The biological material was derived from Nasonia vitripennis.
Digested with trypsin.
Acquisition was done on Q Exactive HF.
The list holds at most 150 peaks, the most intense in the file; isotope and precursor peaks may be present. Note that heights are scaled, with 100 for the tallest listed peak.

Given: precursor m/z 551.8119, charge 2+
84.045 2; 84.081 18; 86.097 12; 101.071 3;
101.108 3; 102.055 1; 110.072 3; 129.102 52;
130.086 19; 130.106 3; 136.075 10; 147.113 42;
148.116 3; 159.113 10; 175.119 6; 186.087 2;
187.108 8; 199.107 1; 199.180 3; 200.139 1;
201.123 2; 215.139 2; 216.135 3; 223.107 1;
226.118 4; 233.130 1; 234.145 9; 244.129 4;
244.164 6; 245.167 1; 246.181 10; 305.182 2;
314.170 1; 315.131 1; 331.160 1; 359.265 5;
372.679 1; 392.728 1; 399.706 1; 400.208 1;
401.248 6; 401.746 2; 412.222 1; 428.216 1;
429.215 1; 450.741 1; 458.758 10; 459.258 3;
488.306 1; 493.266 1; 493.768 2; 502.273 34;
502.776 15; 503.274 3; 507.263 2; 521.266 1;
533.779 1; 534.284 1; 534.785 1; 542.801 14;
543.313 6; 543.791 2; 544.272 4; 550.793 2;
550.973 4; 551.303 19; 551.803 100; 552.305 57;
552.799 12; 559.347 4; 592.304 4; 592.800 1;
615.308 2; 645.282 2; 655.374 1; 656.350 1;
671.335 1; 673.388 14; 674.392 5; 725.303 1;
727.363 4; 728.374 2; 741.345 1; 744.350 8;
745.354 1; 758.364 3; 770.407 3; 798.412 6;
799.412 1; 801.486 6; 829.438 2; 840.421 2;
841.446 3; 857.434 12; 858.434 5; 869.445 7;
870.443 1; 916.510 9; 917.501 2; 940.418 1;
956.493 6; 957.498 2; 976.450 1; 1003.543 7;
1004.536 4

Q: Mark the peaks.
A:
129.102,y1-H2O
147.113,y1
502.273,y9^2
130.086,y1-NH3
84.081,imm(K-NH3)
502.776,y9^2 iso1
673.388,y6
542.801,parent-H2O^2
86.097,imm(L/I)
857.434,b8
159.113,a2
246.181,y2
458.758,y8^2
916.510,y8
187.108,b2
744.350,b7
1003.543,y9
956.493,b9
801.486,y7
401.248,y7^2
674.392,y6 iso1
858.434,b8 iso1
359.265,y3
559.347,y5
244.129,internal-DK
544.272,b5
503.274,y9^2 iso2
101.108,imm(K)
216.135,internal-DK-CO
130.106,y1-H2O iso1
148.116,y1 iso1
459.258,y8^2 iso1
186.087,internal-NA
829.438,a8
615.308,b6
493.768,y9-NH3^2
957.498,b9 iso1
84.045,imm(E-H2O)
428.216,internal-NAEL
745.354,b7 iso1
392.728,y7-NH3^2
102.055,imm(E)
372.679,b7^2
315.131,internal-NAE
493.266,y9-H2O^2
331.160,internal-SDK
314.170,internal-AEL
412.222,b4-H2O
655.374,y6-H2O
488.306,y4

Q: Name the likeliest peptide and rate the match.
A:
1) VSDKNAELVK (prob. 90%)

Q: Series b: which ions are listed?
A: b2, b5, b6, b7, b8 and b9.